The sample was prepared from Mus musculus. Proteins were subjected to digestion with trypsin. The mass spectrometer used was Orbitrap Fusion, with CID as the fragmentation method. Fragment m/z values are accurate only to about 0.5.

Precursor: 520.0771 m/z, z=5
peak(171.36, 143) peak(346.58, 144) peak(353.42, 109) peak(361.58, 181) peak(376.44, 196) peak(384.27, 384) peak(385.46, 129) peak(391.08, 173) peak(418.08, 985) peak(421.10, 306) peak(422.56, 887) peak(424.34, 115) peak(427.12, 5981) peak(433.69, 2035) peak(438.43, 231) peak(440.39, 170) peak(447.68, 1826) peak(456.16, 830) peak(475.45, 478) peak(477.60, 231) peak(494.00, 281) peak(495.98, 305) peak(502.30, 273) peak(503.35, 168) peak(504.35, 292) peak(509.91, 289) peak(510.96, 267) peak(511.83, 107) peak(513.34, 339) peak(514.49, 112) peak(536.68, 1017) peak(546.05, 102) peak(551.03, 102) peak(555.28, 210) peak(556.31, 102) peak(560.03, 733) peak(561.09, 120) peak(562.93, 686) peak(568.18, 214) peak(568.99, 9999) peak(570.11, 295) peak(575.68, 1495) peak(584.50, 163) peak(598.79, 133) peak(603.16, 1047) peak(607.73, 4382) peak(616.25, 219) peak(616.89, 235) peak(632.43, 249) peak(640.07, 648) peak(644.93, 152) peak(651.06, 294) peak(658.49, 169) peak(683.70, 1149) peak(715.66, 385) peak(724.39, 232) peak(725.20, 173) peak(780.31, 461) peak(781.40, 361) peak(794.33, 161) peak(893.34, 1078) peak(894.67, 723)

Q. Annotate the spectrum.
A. {"y2 +HK[TMT6plex]": 513.34, "y5++ +LHA": 418.08, "y6++ +D": 475.45, "y8++ +LS": 575.68, "y13+++": 536.68, "y14+++ +P": 568.99, "b7": 780.31, "b8 +L": 893.34, "b8++": 447.68, "b11++ +PGA": 560.03, "b12++ +L": 616.25, "b14++ +SE": 724.39, "b12-H2O++ or b12-NH3++": 607.73, "y2 iso1": 514.49}

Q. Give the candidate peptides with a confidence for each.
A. AVEHLDDLPGALSELSDLHAHK[TMT6plex]
Chance of being right: 99%
Close rivals: none found

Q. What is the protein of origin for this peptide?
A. Hemoglobin subunit alpha (HBA, P01966, Bos taurus), residues 70 to 91.

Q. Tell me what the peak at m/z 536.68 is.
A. m/z 536.68 is identified as y13+++, representing the last 13 residues (GALSELSDLHAHK), charge 3+.

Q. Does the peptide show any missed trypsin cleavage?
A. Count: 0.